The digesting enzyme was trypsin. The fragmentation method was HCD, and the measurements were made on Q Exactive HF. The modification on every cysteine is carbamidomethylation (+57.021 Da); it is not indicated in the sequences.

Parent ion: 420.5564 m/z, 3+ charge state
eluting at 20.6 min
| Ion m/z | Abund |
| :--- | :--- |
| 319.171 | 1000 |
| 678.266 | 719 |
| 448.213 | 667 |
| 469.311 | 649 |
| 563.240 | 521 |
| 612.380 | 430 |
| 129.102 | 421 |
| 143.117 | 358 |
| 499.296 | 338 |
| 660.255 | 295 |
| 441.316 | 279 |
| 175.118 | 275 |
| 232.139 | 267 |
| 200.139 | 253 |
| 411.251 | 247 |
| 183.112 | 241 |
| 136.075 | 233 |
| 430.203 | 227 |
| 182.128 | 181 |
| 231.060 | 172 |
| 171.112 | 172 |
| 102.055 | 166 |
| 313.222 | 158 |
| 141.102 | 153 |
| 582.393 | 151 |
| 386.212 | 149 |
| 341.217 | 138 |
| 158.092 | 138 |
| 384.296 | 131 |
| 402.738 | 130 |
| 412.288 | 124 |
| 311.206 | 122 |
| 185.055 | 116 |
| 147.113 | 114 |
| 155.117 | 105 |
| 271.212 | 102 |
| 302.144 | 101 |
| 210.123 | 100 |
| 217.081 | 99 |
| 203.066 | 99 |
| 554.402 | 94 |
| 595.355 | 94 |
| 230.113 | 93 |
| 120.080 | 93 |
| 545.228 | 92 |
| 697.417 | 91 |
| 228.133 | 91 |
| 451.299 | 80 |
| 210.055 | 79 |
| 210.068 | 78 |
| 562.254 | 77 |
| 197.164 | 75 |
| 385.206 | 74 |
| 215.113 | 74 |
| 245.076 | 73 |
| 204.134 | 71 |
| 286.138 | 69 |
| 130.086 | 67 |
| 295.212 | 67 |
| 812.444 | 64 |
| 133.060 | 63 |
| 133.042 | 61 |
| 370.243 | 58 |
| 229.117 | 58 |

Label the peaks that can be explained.
y1 +R 175.118, y2 +G 232.139, y3 +S 319.171, y4 +E 448.213, y5 +N(deam) 563.240, y6 +D 678.266, b3 +KIA 313.222, b4 +V 412.288, b5 +G 469.311, b6 +I 582.393, b7 +D 697.417, b8 +N(deam) 812.444, y1-NH3 158.092, y2-NH3 215.113, y3-NH3 302.144, y4-H2O 430.203, y5-H2O 545.228, y6-H2O 660.255, b3-H2O 295.212, b5-H2O 451.299, a4 384.296, a5 441.316, a6 554.402, internal-AV-CO 143.117, internal-AV 171.112, internal-DN(deam)-CO 203.066, internal-ES 217.081, internal-AVG 228.133, internal-ID 229.117, internal-DN(deam) 231.060, internal-N(deam)E 245.076, internal-GID 286.138, internal-IAVG 341.217, internal-VGID 385.206, imm E 102.055

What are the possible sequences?
KIAVGIDN(deam)ESGR
Chance of being right: 0.95
Other contenders: -